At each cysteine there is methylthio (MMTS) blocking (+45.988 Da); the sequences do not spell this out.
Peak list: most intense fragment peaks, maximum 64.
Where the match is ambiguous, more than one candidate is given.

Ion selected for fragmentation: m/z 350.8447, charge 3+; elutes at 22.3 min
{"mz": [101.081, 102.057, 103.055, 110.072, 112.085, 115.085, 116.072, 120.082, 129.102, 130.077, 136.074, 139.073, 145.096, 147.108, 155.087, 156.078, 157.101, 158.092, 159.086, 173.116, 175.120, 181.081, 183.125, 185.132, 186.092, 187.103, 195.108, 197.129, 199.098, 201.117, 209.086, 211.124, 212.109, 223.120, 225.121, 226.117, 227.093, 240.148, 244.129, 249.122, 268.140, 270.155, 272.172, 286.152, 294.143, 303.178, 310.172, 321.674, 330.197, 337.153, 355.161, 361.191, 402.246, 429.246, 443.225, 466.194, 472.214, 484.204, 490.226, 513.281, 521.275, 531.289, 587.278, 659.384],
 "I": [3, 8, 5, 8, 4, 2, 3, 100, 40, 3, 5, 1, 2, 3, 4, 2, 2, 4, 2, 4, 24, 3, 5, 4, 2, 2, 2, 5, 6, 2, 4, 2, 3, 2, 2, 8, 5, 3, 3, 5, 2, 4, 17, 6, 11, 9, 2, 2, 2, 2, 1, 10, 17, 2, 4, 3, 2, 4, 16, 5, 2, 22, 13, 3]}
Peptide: FEDKEVQR
Certainty: 0.99
Mods: none; Monoisotopic mass: 1049.5142 Da; Precursor error: -1.8 ppm; Share of listed intensity explained: 45%; Bonds covered: 5 of 7; Precursor neutral mass: 1049.512 Da; Order taken from the database: F1-D3
Fragment assignments:
- imm(F), 120.082
- y(1)-17, 158.092
- y(1), 175.120
- internal DK, 244.129
- a(2), 249.122
- y(2)-17, 286.152
- y(2), 303.178
- y(5)^2, 330.197
- y(3), 402.246
- y(7)-18^2, 443.225
- y(4)-18, 513.281
- y(4), 531.289
- y(5), 659.384

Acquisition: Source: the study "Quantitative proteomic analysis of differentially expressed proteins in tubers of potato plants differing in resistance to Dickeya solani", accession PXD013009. Origin (species): Solanum tuberosum. Conditions of this sample: material: tuber tissue. Enzymatic digestion was performed using trypsin. Tandem mass spectra were obtained on Q Exactive.